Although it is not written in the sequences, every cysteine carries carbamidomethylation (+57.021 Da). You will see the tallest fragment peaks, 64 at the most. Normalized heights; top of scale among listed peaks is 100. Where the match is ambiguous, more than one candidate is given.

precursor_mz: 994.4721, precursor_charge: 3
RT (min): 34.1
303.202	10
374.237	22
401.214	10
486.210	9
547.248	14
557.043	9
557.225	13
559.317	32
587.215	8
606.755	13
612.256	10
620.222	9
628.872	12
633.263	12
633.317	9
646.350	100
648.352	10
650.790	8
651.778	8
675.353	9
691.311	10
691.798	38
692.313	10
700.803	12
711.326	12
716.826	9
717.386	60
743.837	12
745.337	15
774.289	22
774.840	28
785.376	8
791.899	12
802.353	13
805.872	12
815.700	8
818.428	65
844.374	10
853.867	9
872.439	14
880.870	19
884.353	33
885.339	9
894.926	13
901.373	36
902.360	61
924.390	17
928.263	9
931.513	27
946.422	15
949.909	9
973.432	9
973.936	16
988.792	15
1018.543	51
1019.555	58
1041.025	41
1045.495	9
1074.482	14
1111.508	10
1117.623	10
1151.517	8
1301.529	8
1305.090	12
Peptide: AAGSSNGNNGAPGGSTVFSSGSVSLTASGGAAGVK (confidence 90%)
PTMs: none
Calculated mass: 2980.4122 Da
Precursor mass error: -6.0 ppm
Cleavages seen: 11 of 34
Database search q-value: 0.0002
Protein match: Glycine-rich domain-containing protein (33, Q9B088)
Protein's organism: Mycobacterium phage
Explained peaks:
303.202	10 y3
374.237	22 y4
401.214	10 y10-NH3++
486.210	9 n/a
547.248	14 n/a
557.043	9 n/a
557.225	13 n/a
559.317	32 y7
587.215	8 n/a
606.755	13 n/a
612.256	10 n/a
620.222	9 n/a
628.872	12 n/a
633.263	12 n/a
633.317	9 n/a
646.350	100 y8
648.352	10 n/a
650.790	8 n/a
651.778	8 n/a
675.353	9 n/a
691.311	10 n/a
691.798	38 n/a
692.313	10 n/a
700.803	12 n/a
711.326	12 n/a
716.826	9 n/a
717.386	60 y9
743.837	12 n/a
745.337	15 n/a
774.289	22 n/a
774.840	28 n/a
785.376	8 n/a
791.899	12 y18++
802.353	13 n/a
805.872	12 n/a
815.700	8 n/a
818.428	65 y10
844.374	10 n/a
853.867	9 n/a
872.439	14 n/a
880.870	19 n/a
884.353	33 b11-NH3
885.339	9 n/a
894.926	13 n/a
901.373	36 b11
902.360	61 n/a
924.390	17 n/a
928.263	9 n/a
931.513	27 y11
946.422	15 n/a
949.909	9 n/a
973.432	9 n/a
973.936	16 n/a
988.792	15 p-NH3+++
1018.543	51 y12
1019.555	58 y12 13C
1041.025	41 y24++
1045.495	9 n/a
1074.482	14 n/a
1111.508	10 n/a
1117.623	10 y13
1151.517	8 n/a
1301.529	8 n/a
1305.090	12 n/a

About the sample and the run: The sample originates from Mycobacterium phage Bxb1. Highly purified mycobacteriophage Bxb1 particles were digested to identify the proteins associated with the phage particle. A single run of purified phage particles was analysed. Pelleted phage particles lysed in 5% SDS/TEAB, S-trap trypsin digestion, desalting; nanoElute 2 with Aurora C18 column, 60 min gradient, timsTOF Pro 2 DDA-PASEF. Enzyme used for proteolysis: trypsin. MS used: timsTOF Pro 2.